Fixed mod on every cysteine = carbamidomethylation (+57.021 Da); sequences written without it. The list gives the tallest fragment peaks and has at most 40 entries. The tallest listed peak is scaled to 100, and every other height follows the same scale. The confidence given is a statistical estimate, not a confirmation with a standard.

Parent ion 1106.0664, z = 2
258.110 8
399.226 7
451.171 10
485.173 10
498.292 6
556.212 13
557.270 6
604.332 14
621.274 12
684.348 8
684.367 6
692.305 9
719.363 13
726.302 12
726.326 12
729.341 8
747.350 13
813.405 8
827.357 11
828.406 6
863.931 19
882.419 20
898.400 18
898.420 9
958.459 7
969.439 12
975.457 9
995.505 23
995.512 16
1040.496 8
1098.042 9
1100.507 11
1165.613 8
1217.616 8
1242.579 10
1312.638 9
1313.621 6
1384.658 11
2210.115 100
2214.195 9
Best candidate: STSLTQEDLAGILYDSLQEK, high, 90%
PTMs: none
Bond coverage: 7 of 19
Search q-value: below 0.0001
Precursor neutral mass: 2210.118 Da
Order taken from the database: S1-E7, D8-L9, G11-I12, S16-K20
Ions assigned: 604.332: y5 | 719.363: y6 +D | 882.419: y7 +Y | 995.505: y8 +L | 1165.613: y10 +GI | 747.350: b7 | 975.457: b9 +DL | 258.110: b3-H2O | 729.341: b7-H2O

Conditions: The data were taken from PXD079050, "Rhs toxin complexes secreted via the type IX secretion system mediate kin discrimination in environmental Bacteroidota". This one is from Chryseobacterium nematophagum. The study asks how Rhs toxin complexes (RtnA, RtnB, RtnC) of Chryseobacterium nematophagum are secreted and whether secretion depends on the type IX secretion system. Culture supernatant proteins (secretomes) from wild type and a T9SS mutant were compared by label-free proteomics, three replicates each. Sample details: material: culture supernatant (secreted proteins); time: overnight culture; extract: TCA precipitation. Digestion enzyme: trypsin. The measurements were made on timsTOF HT.